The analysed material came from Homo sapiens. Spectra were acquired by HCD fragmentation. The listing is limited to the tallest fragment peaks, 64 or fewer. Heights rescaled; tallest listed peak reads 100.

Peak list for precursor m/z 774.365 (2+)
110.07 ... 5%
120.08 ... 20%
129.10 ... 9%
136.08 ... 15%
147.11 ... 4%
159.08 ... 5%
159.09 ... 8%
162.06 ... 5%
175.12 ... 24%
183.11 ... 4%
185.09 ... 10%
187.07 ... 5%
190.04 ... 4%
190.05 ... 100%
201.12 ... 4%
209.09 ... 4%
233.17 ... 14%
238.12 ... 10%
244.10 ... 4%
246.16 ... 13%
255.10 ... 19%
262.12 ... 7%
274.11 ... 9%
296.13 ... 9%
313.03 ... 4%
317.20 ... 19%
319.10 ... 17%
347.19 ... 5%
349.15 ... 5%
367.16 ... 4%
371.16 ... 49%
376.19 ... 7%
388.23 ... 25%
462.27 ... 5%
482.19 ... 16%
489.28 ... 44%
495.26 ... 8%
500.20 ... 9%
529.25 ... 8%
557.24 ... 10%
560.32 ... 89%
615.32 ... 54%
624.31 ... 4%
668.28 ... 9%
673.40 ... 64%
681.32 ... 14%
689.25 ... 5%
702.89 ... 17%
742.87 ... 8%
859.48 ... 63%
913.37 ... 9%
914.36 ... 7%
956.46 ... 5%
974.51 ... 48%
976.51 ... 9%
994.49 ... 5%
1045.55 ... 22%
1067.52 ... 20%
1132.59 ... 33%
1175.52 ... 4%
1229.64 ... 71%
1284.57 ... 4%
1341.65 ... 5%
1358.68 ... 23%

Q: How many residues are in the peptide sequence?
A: Its length is 14 residues.

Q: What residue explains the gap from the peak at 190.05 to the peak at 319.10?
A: That is a gap of 129.05, so it matches glutamate (E) (residue mass 129.04).

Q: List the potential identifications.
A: [+42.0106]-M[+15.9949]EPSADWLATAAAR, probability 0.99

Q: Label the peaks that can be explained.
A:
175.12	y1 +R
246.16	y2 +A
317.20	y3 +A
388.23	y4 +A
489.28	y5 +T
560.32	y6 +A
673.40	y7 +L
859.48	y8 +W
974.51	y9 +D
1045.55	y10 +A
1132.59	y11 +S
1229.64	y12 +P
615.32	y12++
1358.68	y13 +E
190.05	b1 +[+42.0106]-M[+15.9949]
319.10	b2 +E
689.25	b6
1341.65	y13-NH3
255.10	b2-CH4SO
1284.57	b12-H2O
162.06	a1
159.08	internal SA
185.09	internal PS
187.07	internal AD
274.11	internal SAD
371.16	internal PSAD
557.24	internal PSADW
159.09	W immonium

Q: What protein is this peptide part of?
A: Cyclin-dependent kinase inhibitor 2A (CDKN2A, P42771), residues 9 to 22.

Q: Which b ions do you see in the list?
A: b1, b2 and b6.

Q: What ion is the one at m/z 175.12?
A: The ion observed at m/z 175.12 is y1. It represents the last residue (R), charge 1+.